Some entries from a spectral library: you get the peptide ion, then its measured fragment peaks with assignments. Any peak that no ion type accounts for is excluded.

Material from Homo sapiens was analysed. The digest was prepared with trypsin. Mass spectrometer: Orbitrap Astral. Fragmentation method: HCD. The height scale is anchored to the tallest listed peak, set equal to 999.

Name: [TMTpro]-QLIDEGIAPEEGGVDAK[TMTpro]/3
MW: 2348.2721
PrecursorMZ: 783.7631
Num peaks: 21
305.2162 187 intact tag
356.1416 718 internal-PEE
433.2709 402 b(1)
451.3189 520 y(1)
522.3561 518 y(2)
546.3565 539 b(2)
637.3768 410 y(3)
659.4365 275 b(3)
774.4698 400 b(4)
793.4755 408 y(5)
832.4797 203 y(6)-H2O
833.4525 364 y(6)-NH3
850.4969 262 y(6)
903.5053 452 b(5)
960.5311 999 b(6)
961.5219 203 y(7)-H2O
1045.6132 404 a(7)
1073.6104 547 b(7)
1090.5715 300 y(8)-H2O
1144.6523 507 b(8)
1205.6454 266 y(9)
Estimated confidence: high, 99%